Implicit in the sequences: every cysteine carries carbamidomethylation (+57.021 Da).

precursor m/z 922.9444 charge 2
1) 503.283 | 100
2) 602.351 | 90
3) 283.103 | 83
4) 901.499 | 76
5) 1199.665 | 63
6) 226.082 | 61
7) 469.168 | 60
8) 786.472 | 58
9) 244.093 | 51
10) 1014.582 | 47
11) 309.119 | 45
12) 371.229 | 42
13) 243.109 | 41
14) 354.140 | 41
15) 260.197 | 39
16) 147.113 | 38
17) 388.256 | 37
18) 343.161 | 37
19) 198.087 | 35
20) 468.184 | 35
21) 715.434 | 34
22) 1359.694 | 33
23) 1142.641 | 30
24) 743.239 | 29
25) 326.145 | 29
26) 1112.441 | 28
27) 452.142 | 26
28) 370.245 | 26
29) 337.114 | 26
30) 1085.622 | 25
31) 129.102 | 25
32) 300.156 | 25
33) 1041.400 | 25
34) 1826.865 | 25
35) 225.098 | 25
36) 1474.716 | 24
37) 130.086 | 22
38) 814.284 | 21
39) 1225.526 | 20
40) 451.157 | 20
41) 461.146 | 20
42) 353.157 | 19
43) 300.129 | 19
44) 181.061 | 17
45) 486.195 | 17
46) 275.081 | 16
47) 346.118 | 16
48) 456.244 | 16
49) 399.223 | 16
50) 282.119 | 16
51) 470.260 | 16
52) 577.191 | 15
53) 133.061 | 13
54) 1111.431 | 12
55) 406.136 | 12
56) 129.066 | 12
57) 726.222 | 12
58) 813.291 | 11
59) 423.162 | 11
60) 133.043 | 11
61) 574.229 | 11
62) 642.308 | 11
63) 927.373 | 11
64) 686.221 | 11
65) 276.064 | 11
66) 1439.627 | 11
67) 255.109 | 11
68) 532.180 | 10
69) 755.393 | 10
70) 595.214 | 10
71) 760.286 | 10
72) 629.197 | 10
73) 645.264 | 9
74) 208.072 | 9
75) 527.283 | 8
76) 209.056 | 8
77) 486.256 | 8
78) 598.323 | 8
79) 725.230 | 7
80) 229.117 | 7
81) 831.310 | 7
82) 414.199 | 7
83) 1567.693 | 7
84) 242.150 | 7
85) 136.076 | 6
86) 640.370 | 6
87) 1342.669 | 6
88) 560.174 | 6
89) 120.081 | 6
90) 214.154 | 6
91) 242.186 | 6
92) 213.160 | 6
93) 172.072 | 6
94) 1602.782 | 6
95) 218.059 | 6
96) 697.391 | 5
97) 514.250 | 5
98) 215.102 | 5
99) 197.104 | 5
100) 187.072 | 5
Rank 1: QNGADCGGAIDAIVDQIK (0.99)
Modifications: only the fixed ones
Molecular formula: C75H125N23O29S
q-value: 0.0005
Measured neutral mass: 1843.874 Da
Order taken from the database: Q1-N2
Identified fragments: 129.066 internal GA, 129.102 y1-18, 130.086 y1-17, 133.043 imm C(cam), 147.113 y1, 172.072 internal NG, 187.072 internal AD, 213.160 internal IV, 214.154 internal QI-28, 215.102 internal VD, 218.059 internal CG, 225.098 b2-18, 226.082 b2-17, 229.117 internal ID, 242.150 internal QI, 242.186 y2-18, 243.109 b2, 244.093 internal DQ, 260.197 y2, 275.081 internal CGG, 276.064 internal DC, 282.119 b3-18, 283.103 b3-17, 300.129 b3, 300.156 internal AID, 343.161 internal VDQ, 346.118 internal CGGA, 353.157 b4-18, 354.140 b4-17, 370.245 y3-18, 371.229 y3-17, 388.256 y3, 399.223 internal DAIV, 456.244 internal IVDQ, 468.184 b5-18, 469.168 b5-17, 486.195 b5, 486.256 y4-17, 503.283 y4, 602.351 y5, 629.197 b6-17, 686.221 b7-17, 715.434 y6, 743.239 b8-17, 786.472 y7, 813.291 b9-18, 814.284 b9-17, 831.310 b9, 901.499 y8, 1014.582 y9, 1041.400 b11-18, 1085.622 y10, 1112.441 b12-18, 1142.641 y11, 1199.665 y12, 1225.526 b13-18, 1342.669 y13-17, 1359.694 y13, 1439.627 b15-18, 1474.716 y14, 1567.693 b16-18, 1602.782 y16

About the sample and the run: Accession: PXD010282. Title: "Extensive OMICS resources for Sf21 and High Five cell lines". Species in the dataset: Spodoptera frugiperda and Trichoplusia ni. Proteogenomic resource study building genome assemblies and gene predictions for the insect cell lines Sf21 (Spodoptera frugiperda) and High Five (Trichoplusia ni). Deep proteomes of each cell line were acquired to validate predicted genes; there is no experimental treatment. Sample conditions: strain: Sf21; material: cells; extract: tryptic peptides, high pH reversed-phase prefractionated; method: MaxQuant Andromeda peak list, HCD FTMS. The proteins had been digested by trypsin. These are deconvoluted peaks, so an ion of higher charge, the precursor included, can appear at its 1+ m/z.